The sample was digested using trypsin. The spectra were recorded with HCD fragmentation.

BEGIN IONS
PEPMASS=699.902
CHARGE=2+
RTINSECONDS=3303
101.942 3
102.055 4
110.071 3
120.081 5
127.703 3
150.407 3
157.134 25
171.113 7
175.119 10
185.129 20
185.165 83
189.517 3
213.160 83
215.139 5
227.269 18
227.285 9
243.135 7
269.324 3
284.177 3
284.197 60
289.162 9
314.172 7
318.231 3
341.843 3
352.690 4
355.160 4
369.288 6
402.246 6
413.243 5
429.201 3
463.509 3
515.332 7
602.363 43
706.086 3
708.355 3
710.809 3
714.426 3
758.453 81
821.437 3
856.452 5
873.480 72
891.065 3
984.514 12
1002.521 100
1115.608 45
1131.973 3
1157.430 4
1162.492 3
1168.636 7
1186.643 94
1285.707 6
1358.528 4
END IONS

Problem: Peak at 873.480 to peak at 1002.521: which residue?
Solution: The step is 129.041; glutamate (E) has residue mass 129.043 and matches it.

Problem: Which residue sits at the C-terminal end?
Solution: Arginine (R)

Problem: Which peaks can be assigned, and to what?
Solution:
- 175.119: y1 +R
- 289.162: y2 +N
- 402.246: y3 +L
- 515.332: y4 +L
- 602.363: y5 +S
- 758.453: y7 +GV
- 873.480: y8 +D
- 1002.521: y9 +E
- 1115.608: y10 +L
- 1186.643: y11 +A
- 1285.707: y12 +V
- 213.160: b2 +LV
- 284.197: b3 +A
- 856.452: y8-NH3
- 984.514: y9-H2O
- 1168.636: y11-H2O
- 185.165: a2
- 157.134: int AL-CO
- 171.113: int VA
- 185.129: int AL
- 215.139: int LE-CO
- 243.135: int LE
- 314.172: int ALE
- 413.243: int VALE
- 429.201: int ALED
- 102.055: Imm-E

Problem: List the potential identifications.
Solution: LVALEDGVSLLNR
Reliability: almost certain
Other possibilities: -

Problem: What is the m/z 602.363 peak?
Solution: m/z 602.363 is y5: the last 5 residues (SLLNR), charge 1+.

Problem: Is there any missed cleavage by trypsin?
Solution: None.

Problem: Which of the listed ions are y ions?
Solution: y1, y2, y3, y4, y5, y7, y8, y9, y10, y11 and y12.

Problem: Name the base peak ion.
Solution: m/z 1002.521 = y9; the last 9 residues (EDGVSLLNR), charge 1+.